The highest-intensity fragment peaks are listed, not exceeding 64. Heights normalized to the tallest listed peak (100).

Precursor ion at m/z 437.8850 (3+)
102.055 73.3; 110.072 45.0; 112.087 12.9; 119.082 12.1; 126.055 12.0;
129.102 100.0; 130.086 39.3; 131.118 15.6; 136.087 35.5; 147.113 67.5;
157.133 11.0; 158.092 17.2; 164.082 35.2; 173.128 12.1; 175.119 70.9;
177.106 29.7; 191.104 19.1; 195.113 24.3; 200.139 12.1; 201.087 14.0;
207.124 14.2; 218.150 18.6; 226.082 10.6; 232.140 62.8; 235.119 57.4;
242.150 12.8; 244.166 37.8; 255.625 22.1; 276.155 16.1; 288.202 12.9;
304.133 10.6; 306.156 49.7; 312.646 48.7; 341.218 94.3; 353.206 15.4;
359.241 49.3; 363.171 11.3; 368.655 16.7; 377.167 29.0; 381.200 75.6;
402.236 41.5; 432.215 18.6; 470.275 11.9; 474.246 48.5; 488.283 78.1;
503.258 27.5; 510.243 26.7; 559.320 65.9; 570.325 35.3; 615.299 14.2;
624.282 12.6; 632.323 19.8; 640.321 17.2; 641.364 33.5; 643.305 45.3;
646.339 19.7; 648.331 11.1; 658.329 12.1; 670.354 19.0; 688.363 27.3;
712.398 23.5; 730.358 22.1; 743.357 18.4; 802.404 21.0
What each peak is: 102.055 is imm. E, 110.072 is imm. H, 112.087 is imm. R-NH3, 158.092 is y1-NH3, 175.119 is y1, 191.104 is b3^2, 255.625 is b4^2, 288.202 is y2, 304.133 is b5-NH3^2, 312.646 is b5^2, 353.206 is a3, 359.241 is y3, 368.655 is b6-NH3^2, 377.167 is b6^2, 381.200 is b3, 470.275 is y4-H2O, 488.283 is y4, 510.243 is b4, 559.320 is y5, 624.282 is b5, 670.354 is y6-H2O, 688.363 is y6, 802.404 is y7
Likeliest peptide: RSHENEAEALR [high]
Modifications: none
Formula: C52H86N20O20
Backbone bonds with an ion: 8 of 10
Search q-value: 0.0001
Protein match: Unconventional myosin-Va (Myo5a, Q99104)
Residues the ladder does not order: R1-H3

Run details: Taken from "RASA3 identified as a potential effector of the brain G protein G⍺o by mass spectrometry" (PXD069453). The sample derives from Mus musculus. Experimental condition: material: whole brain lysate immunoprecipitate; treatment: control IgG IP; extract: gel plug in-gel tryptic digest. The digestion used trypsin. Spectra from Q Exactive Plus, fragmentation method HCD.